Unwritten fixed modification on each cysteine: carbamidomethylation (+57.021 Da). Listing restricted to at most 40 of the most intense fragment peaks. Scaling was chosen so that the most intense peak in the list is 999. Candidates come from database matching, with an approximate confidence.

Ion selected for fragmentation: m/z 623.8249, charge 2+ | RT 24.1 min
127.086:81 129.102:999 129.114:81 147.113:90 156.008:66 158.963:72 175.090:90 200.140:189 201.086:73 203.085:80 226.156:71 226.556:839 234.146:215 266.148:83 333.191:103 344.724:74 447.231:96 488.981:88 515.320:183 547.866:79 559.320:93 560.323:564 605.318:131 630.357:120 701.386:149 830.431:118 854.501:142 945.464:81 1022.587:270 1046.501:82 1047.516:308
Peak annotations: y1 +K at 147.11; y2 +W at 333.19; y3 +N at 447.23; y9 at 1047.52; b2 +AK at 200.14; y1-H2O at 129.10
Sequences that fit:
1. AKAEELSANWK (prob. 90%)
Modifications: none
Formula: C55H87N15O18
Intensity explained: 31%
Cleavages seen: 4 of 10
Order taken from the database: A1-K2, A3-A8

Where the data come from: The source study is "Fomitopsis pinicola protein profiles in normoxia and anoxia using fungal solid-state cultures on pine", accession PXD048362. Sample origin: Fomitopsis pinicola. Digest: trypsin. Analysis was carried out on Orbitrap Exploris 480.